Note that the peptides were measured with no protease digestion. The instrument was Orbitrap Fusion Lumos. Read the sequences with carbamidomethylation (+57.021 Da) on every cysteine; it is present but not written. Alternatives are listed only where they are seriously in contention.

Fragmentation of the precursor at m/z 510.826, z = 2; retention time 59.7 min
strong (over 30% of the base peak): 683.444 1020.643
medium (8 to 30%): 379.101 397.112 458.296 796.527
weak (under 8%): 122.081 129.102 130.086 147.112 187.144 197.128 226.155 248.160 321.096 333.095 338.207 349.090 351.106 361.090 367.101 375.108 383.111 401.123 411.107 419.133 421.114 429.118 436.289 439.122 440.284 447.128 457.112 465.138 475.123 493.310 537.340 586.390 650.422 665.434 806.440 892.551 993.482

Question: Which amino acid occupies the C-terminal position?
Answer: It is lysine (K).

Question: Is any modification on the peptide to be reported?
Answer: Yes, the peptide carries cyclisation to pyroglutamate on the N-terminus.

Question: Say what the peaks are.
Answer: 147.112 y1 +K, 248.160 y2 +T, 458.296 y4 +PL, 586.390 y5 +K, 683.444 y6 +P, 796.527 y7 +L, 338.207 b3 +[-17.0265]-QIL, 129.102 y1-H2O, 130.086 y1-NH3, 440.284 y4-H2O, 665.434 y6-H2O, 197.128 a2, 1020.643 p, 436.289 int(LPKP), 537.340 int(PKPLT)

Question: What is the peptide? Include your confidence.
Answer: [-17.0265]-QILPKPLTK
Probability: 0.99

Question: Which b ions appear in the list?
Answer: b3.

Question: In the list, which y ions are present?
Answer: y1, y2, y4, y5, y6 and y7.